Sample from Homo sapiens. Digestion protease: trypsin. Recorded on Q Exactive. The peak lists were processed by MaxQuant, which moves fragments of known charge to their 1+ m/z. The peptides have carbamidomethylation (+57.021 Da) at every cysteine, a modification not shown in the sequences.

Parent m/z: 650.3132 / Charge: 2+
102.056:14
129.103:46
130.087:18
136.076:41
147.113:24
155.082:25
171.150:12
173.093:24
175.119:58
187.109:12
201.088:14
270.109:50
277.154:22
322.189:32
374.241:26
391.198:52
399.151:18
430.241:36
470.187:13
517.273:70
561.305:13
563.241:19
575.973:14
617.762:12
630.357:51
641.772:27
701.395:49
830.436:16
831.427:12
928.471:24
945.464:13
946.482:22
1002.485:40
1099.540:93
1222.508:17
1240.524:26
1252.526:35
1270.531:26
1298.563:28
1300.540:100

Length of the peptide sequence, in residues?
Peptide length = 13 residues.

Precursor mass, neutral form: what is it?
Neutral mass: 1298.612 Da; formula: (m/z − 1.00728) × 2.

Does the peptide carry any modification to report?
Nope.

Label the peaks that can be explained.
y1: 175.119
y4: 430.241
y5: 517.273
y6: 630.357
y7: 701.395
y8: 830.436
y9: 945.464
y10: 1002.485
y11: 1099.540
b2: 201.088
b5: 470.187
a2: 173.093
int. PGD: 270.109
int. EPGD: 399.151
Imm-E: 102.056

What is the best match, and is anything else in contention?
AEPGDEALSPASR
Assignment confidence: high

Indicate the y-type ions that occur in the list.
y1, y4, y5, y6, y7, y8, y9, y10 and y11.

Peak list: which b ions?
b2 and b5.

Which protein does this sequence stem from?
3'-5' exoribonuclease HELZ2 (HELZ2, Q9BYK8), residues 1245 to 1257.